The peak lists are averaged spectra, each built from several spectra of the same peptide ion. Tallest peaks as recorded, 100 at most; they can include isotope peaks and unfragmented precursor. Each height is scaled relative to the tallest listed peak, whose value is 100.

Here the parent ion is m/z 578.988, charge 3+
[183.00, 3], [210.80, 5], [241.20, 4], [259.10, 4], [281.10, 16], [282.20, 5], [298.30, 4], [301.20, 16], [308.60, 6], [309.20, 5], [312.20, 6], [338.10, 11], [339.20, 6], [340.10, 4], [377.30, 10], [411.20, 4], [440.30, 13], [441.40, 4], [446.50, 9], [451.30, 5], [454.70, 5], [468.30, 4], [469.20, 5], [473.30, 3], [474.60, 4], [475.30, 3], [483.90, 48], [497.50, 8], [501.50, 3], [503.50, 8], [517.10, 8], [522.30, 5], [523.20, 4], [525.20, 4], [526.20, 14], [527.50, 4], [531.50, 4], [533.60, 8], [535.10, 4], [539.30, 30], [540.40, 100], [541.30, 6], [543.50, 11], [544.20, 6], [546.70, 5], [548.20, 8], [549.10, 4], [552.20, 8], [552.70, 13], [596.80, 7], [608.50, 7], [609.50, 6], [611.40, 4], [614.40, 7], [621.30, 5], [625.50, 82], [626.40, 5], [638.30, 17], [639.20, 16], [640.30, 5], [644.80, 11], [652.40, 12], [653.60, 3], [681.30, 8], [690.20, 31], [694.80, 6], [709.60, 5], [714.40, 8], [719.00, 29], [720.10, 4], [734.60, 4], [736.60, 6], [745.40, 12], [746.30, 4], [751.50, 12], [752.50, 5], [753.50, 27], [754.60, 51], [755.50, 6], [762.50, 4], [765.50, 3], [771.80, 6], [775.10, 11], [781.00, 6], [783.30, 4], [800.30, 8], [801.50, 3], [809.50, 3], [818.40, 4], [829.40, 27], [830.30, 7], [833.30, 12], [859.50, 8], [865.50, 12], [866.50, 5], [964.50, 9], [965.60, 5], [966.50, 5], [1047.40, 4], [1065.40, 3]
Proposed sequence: QVEEGILGGVTLVQHR
Estimated confidence: very high, 99%
Mods: none | Formula: C75H127N23O24 | Calculated mass: 1733.9424 Da | Matched intensity: 50% | Source protein: Probable thiamine biosynthetic bifunctional enzyme (thi4, P40386) | Location: 27-42 | Organism: Schizosaccharomyces pombe
Explained peaks:
540.40	y10++
625.50	y12++
754.60	y14++
483.90	y9++
690.20	y13++
539.30	y4
753.50	y6
638.30	b6-H2O
526.20	b5-NH3
440.30	y3
652.40	y5
865.50	b9-H2O
751.50	b7-H2O
377.30	y6++
446.50	y8-H2O++
533.60	b11-H2O++
781.00	b15++
312.20	y2
522.30	y4-NH3
469.20	b4-NH3
441.40	y3 isotope
468.30	b4-H2O
653.60	y5 isotope

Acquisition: Organism of origin: Schizosaccharomyces pombe. The fragmentation method was CID. Fragment tolerance: 0.5 m/z.